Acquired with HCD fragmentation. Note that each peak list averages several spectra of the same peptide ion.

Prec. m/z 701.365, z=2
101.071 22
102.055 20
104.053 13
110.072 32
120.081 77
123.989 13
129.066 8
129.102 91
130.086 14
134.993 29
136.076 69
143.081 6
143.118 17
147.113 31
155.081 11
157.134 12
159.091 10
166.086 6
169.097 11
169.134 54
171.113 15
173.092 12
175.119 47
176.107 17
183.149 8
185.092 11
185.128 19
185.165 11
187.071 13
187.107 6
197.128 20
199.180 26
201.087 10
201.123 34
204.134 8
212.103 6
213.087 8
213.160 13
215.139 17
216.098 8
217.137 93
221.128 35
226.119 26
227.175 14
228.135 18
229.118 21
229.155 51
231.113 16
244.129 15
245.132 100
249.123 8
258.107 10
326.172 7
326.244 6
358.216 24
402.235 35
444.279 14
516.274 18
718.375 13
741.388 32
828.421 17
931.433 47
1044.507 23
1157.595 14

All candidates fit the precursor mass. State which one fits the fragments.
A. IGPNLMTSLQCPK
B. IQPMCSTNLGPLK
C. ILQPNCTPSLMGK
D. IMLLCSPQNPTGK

IMLLCSPQNPTGK, listed as D. Tally of matched b and y ions: 2 for A, 1 for B, 3 for C and 11 for D.

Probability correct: 99%
Peak identities: b2 = 245.132, a2 = 217.137, y1-H2O = 129.102, y9 = 931.433, y4 = 402.235, y7 = 741.388, y1 = 147.113, b3 = 358.216, y10 = 1044.507, Q immonium = 101.071, y5 = 516.274, y8 = 828.421, y1-NH3 = 130.086, y11 = 1157.595, M immonium = 104.053, y2 = 204.134, y2-NH3 = 187.107